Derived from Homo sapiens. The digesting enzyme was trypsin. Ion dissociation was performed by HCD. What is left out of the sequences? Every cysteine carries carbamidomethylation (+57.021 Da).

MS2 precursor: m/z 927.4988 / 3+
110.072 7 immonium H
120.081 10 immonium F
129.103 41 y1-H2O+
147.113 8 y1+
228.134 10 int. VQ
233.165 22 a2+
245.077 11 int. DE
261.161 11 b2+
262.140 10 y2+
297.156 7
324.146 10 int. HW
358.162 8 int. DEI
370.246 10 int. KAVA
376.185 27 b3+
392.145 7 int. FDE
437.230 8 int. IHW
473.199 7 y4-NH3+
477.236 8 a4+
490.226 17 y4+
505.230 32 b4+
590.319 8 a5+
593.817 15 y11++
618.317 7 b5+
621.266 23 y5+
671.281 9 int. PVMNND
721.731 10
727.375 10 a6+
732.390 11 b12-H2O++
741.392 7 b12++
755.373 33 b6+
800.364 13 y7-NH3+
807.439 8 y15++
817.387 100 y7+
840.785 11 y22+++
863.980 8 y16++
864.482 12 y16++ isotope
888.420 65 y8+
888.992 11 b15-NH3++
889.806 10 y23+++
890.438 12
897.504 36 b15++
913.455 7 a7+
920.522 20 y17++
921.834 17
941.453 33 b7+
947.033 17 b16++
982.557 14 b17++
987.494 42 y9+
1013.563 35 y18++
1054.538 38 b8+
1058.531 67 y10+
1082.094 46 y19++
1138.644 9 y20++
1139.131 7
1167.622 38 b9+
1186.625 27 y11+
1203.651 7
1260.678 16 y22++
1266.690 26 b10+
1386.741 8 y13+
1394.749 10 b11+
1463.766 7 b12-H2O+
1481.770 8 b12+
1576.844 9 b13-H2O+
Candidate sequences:
1) LFDEIHWIIVQSLKAVAPVMNNDK, near certain
Elemental formula: C128H202N32O35S
Monoisotopic mass: 2779.4731 Da
Mass error: +0.5 ppm
Measured neutral mass: 2779.475 Da